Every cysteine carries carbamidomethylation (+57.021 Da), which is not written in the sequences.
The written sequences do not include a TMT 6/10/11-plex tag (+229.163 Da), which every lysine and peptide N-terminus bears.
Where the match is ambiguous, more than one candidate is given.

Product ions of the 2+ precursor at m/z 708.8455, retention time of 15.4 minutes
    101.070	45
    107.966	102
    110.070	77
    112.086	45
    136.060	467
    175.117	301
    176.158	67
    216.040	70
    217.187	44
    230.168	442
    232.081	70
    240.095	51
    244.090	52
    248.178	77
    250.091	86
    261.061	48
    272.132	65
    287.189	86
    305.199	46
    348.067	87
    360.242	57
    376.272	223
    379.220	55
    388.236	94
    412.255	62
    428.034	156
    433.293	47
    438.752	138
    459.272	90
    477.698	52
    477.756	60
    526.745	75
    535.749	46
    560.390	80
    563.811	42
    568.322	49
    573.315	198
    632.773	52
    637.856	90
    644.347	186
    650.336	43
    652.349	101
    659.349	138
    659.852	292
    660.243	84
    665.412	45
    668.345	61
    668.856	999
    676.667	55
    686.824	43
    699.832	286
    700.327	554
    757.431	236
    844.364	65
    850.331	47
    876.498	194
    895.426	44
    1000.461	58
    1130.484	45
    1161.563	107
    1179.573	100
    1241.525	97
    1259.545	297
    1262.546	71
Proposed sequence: GTANAIY[Phospho]QNR (prob. 0.99)
PTMs: phosphorylation on Y7
Chemical formula: C54[13C]4H95N17[15N]O21P
Monoisotopic mass: 1415.6761 Da
Precursor error: +0.2 ppm
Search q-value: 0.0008
Source protein: Glucose-1-phosphate adenylyltransferase (glgC, Q97GX8)
Position in protein: 102-111
Species: Clostridium acetobutylicum
Stretches of unproven order: Q8-N9
Peaks accounted for:
700.327,parent-NH3++
230.168,whole tag
175.117,y1
659.852,parent-H3PO4++
699.832,parent-H2O++
757.431,b6
573.315,b4
644.347,b5
388.236,b2
459.272,b3
287.189,b1
660.243,y4
216.040,Imm-Y(ph)
844.364,y6
272.132,y2-NH3
1000.461,b7
360.242,a2
1130.484,y9
101.070,Imm-Q
112.086,Imm-R-NH3

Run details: This one is from Clostridium acetobutylicum. Proteolysis: trypsin. Recorded with HCD fragmentation (instrument: Q Exactive).